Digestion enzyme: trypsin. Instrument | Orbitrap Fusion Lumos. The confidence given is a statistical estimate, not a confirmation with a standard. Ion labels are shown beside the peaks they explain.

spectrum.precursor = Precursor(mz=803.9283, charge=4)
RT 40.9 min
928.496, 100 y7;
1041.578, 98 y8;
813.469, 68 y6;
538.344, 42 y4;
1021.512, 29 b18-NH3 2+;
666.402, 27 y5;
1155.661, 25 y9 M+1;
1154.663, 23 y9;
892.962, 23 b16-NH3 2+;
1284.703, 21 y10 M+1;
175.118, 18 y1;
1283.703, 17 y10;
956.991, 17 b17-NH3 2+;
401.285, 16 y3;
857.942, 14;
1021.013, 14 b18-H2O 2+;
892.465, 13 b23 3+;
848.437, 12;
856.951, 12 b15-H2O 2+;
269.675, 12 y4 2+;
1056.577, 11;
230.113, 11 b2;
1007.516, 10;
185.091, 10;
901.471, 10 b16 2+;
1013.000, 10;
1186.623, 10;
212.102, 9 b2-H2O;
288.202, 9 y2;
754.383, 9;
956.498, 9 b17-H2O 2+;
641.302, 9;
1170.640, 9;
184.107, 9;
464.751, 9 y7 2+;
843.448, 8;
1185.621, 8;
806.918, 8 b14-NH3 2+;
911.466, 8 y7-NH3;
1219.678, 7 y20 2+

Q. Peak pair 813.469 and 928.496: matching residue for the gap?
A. A residue mass of 115.027, that of aspartate (D), matches the observed gap of 115.027.

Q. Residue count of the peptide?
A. Number of residues: 27.

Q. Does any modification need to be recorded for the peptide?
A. Modifications to report: none.

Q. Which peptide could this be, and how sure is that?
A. QTTSDNKVEIRPLFTAQEIIDFQHLIR (99%)

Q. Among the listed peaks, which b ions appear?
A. b2, b16 and b23.

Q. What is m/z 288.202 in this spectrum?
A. That peak, m/z 288.202, is y2: the last 2 residues (IR), charge 1+.

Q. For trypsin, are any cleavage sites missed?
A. 1 found, after K7.